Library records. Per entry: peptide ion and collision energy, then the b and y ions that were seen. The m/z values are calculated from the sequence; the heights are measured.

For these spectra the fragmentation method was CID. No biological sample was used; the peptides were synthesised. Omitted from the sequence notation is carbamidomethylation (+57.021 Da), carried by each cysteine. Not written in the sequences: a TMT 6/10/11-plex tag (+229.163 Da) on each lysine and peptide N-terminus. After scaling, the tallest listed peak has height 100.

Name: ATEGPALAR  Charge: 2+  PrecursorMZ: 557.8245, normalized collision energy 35
[
175.119 (I=16) (y1)
246.156 (I=2) (y2)
301.207 (I=20) (b1)
359.240 (I=4) (y3)
402.255 (I=14) (b2)
430.277 (I=2) (y4)
527.330 (I=13) (y5)
531.298 (I=72) (b3)
584.352 (I=100) (y6)
588.319 (I=30) (b4)
685.372 (I=3) (b5)
713.394 (I=15) (y7)
756.409 (I=67) (b6)
814.442 (I=39) (y8)
869.493 (I=41) (b7)
940.530 (I=38) (b8)
]

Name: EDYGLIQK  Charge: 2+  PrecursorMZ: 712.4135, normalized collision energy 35
[
359.213 (I=20) (b1)
376.276 (I=41) (y1)
474.240 (I=100) (b2)
504.334 (I=24) (y2)
533.311 (I=8) (y7++)
617.418 (I=28) (y3)
637.303 (I=20) (b3)
694.325 (I=25) (b4)
730.502 (I=7) (y4)
787.524 (I=24) (y5)
807.409 (I=29) (b5)
920.493 (I=23) (b6)
950.587 (I=90) (y6)
1048.551 (I=24) (b7)
1065.614 (I=24) (y7)
]

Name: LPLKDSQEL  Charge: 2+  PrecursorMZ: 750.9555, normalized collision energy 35
[
343.254 (I=35) (b1)
440.307 (I=1) (b2)
455.828 (I=8) (b4++)
513.342 (I=89) (b5++)
553.391 (I=3) (b3)
556.858 (I=6) (b6++)
579.832 (I=15) (y8++)
620.887 (I=28) (b7++)
685.408 (I=72) (b8++)
948.520 (I=6) (y6)
1025.676 (I=3) (b5)
1061.604 (I=2) (y7)
1112.708 (I=1) (b6)
1158.657 (I=100) (y8)
]

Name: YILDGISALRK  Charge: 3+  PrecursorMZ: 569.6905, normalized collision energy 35
[
358.753 (I=2) (y4++)
376.276 (I=9) (y1)
393.234 (I=9) (b1)
402.269 (I=1) (y5++)
487.321 (I=100) (y7++)
506.318 (I=6) (b2)
544.835 (I=3) (y8++)
601.377 (I=7) (y9++)
619.402 (I=3) (b3)
657.919 (I=14) (y10++)
666.398 (I=7) (b10++)
734.429 (I=50) (b4)
791.450 (I=11) (b5)
904.534 (I=3) (b6)
973.636 (I=2) (y7)
991.566 (I=1) (b7)
1062.603 (I=1) (b8)
]

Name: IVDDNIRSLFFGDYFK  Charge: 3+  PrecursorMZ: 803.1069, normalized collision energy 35
[
343.254 (I=9) (b1)
376.276 (I=13) (y1)
442.323 (I=6) (b2)
503.266 (I=1) (y6++)
523.344 (I=8) (y2)
528.306 (I=7) (b7++)
557.350 (I=31) (b3)
571.822 (I=2) (b8++)
576.800 (I=2) (y7++)
628.364 (I=4) (b9++)
672.377 (I=33) (b4)
676.858 (I=1) (y9++)
686.407 (I=62) (y3)
701.898 (I=5) (b10++)
754.909 (I=2) (y10++)
775.432 (I=12) (b11++)
786.419 (I=9) (b5)
811.451 (I=2) (y11++)
858.456 (I=11) (y5)
861.457 (I=100) (b13++)
868.472 (I=65) (y12++)
899.504 (I=4) (b6)
925.986 (I=52) (y13++)
942.988 (I=4) (b14++)
983.499 (I=8) (y14++)
1005.524 (I=10) (y6)
1016.523 (I=8) (b15++)
1033.033 (I=27) (y15++)
1152.593 (I=6) (y7)
1265.677 (I=3) (y8)
1352.709 (I=4) (y9)
1721.906 (I=1) (b13)
]

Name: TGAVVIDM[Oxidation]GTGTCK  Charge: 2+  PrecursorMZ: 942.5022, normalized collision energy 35
[
331.218 (I=6) (b1)
376.276 (I=12) (y1)
388.239 (I=5) (b2)
459.276 (I=21) (b3)
536.306 (I=7) (y2)
557.757 (I=3) (y8++)
558.345 (I=39) (b4)
637.354 (I=6) (y3)
657.413 (I=42) (b5)
694.376 (I=13) (y4)
713.368 (I=2) (y11++)
770.497 (I=33) (b6)
777.397 (I=2) (y13++)
795.423 (I=7) (y5)
852.445 (I=21) (y6)
885.524 (I=100) (b7)
999.480 (I=45) (y7)
1032.560 (I=8) (b8)
1089.581 (I=3) (b9)
1114.507 (I=19) (y8)
1190.629 (I=4) (b10)
1227.591 (I=19) (y9)
1247.650 (I=3) (b11)
1326.660 (I=18) (y10)
1348.698 (I=2) (b12)
1425.728 (I=4) (y11)
1496.765 (I=2) (y12)
1508.729 (I=3) (b13)
1553.786 (I=4) (y13)
]

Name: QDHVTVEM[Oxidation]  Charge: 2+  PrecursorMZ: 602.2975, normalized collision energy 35
[
295.096 (I=19) (y2)
355.195 (I=8) (b4++)
358.229 (I=3) (b1)
394.164 (I=9) (y3)
405.719 (I=18) (b5++)
423.687 (I=1) (y7++)
455.253 (I=12) (b6++)
473.256 (I=10) (b2)
495.212 (I=18) (y4)
519.775 (I=100) (b7++)
594.280 (I=1) (y5)
610.315 (I=12) (b3)
709.383 (I=45) (b4)
731.339 (I=3) (y6)
810.431 (I=24) (b5)
846.366 (I=1) (y7)
909.499 (I=41) (b6)
1038.542 (I=13) (b7)
]

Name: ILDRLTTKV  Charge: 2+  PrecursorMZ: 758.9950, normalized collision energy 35
[
343.254 (I=14) (b1)
456.338 (I=9) (b2)
473.816 (I=100) (y6++)
475.344 (I=9) (y2)
531.329 (I=3) (y7++)
571.365 (I=74) (b3)
576.392 (I=12) (y3)
587.871 (I=5) (y8++)
677.440 (I=14) (y4)
700.456 (I=79) (b8++)
727.466 (I=23) (b4)
790.524 (I=20) (y5)
840.550 (I=3) (b5)
941.598 (I=6) (b6)
946.625 (I=61) (y6)
1042.646 (I=5) (b7)
1061.652 (I=6) (y7)
1174.736 (I=12) (y8)
]